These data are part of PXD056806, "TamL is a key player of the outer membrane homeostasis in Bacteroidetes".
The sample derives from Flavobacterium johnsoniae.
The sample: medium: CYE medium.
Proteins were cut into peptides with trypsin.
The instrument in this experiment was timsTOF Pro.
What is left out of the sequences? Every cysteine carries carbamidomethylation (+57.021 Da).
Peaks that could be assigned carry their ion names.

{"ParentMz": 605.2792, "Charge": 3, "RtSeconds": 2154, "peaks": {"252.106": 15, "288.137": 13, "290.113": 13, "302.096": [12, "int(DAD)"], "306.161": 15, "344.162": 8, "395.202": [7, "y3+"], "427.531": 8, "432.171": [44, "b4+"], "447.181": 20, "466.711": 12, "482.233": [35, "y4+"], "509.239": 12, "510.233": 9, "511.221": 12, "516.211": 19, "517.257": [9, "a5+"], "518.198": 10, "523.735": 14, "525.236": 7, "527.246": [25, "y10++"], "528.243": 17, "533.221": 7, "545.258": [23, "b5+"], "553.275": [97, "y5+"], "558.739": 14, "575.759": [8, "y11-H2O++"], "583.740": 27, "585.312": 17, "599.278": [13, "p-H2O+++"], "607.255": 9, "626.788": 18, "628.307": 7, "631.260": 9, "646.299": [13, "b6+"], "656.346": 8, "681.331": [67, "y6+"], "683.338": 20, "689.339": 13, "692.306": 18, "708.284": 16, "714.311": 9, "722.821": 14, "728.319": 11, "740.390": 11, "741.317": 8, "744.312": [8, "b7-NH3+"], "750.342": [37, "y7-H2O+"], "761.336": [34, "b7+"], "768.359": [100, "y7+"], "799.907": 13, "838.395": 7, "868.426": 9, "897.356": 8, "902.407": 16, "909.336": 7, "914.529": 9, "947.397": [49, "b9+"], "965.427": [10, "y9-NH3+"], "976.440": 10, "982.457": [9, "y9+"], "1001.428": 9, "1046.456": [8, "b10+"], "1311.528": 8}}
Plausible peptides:
- TTNDITDADVSQASGYR: 99%
Elemental formula: C73H116N22O32
Monoisotopic mass: 1812.8126 Da
Mass error: +1.7 ppm
Intensity explained: 53%
Order not shown by the fragments: T1-D4, G15-R17